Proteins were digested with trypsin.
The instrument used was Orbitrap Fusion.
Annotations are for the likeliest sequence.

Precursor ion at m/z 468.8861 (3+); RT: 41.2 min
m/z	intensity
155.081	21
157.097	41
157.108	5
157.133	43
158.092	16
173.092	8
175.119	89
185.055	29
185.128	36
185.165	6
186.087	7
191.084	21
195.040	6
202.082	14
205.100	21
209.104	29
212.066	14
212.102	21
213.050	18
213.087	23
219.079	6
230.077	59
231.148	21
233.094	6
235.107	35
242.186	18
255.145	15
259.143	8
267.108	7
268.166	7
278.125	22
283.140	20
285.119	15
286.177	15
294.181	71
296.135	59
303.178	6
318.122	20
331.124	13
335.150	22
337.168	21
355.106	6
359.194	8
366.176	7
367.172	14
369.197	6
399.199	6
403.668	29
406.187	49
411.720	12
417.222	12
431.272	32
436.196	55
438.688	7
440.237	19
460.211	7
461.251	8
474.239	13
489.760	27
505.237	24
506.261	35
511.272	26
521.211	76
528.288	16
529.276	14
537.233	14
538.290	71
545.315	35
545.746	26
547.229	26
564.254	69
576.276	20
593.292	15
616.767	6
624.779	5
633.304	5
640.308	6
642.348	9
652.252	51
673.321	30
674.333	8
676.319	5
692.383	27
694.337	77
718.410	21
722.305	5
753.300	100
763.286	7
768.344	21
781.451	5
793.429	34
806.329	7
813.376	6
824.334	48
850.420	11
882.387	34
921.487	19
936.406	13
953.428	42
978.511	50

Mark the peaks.
157.097 b2, 157.108 y1-H2O, 158.092 y1-NH3, 175.119 y1, 278.125 int SAH-H2O, 296.135 int SAH, 318.122 y2-NH3, 335.150 y2, 367.172 int SAHA, 436.196 y3, 537.233 y9-NH3++, 545.746 y9++, 547.229 y4-NH3, 564.254 y4, 624.779 y11++, 676.319 b8-H2O, 768.344 y6, 882.387 y7, 936.406 y8-NH3, 953.428 y8

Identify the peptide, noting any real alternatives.
GVSAHANGFQTC[Carbamidomethyl]R [firm, 99%]
Further peaks fit a co-eluting peptide: LATMDAC[Carbamidomethyl]R [z=2] - 185.128 b2, 286.177 b3, 406.187 y3, 521.211 y4, 652.252 y5, 753.300 y6, 824.334 y7